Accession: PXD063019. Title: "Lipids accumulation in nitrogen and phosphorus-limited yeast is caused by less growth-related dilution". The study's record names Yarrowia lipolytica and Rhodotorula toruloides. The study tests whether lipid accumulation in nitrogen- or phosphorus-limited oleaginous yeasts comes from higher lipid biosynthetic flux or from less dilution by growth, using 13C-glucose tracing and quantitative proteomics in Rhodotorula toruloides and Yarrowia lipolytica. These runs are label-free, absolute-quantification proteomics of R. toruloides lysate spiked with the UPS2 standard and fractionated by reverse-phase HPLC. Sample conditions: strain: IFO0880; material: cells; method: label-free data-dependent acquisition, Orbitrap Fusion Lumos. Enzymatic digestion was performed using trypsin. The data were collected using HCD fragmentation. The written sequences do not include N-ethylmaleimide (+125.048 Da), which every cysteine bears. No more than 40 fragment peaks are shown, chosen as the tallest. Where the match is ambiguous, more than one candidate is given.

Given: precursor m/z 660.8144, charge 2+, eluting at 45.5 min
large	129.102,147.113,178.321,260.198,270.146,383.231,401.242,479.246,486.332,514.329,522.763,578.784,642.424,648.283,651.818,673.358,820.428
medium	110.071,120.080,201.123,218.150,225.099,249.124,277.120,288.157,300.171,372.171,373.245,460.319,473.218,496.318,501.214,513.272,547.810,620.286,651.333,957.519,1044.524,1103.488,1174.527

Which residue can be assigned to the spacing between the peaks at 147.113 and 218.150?
That is a gap of 71.037, so it matches alanine (A) (residue mass 71.037).

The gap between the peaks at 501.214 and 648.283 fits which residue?
It works out to 147.069, which fits phenylalanine (F) (residue mass 147.068).

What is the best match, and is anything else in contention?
{"FESHFPSEAAAK": "almost certain"}

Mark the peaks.
673.358 y7, 820.428 y8, 522.763 y10(2+), 648.283 b5, 147.113 y1, 479.246 y9(2+), 651.818 prec-H2O(2+), 129.102 y1-H2O, 225.099 internal SH, 620.286 a5, 110.071 immonium H, 501.214 b4, 1174.527 b11, 120.080 immonium F, 1044.524 y10, 473.218 a4, 1103.488 b10, 218.150 y2, 249.124 a2, 201.123 y2-NH3, 277.120 b2, 372.171 internal SHF

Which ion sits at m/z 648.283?
The peak at m/z 648.283 is the ion b5, which here means the first 5 residues (FESHF), charge 1+.

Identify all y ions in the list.
y1, y2, y7, y8, y9 and y10.

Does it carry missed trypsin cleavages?
None present.

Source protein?
asparagine synthase (glutamine-hydrolyzing) (Rt10032_c08g3473, A0A511KHW6, Rhodotorula toruloides), residues 583 to 594 (shared; other genes: 3).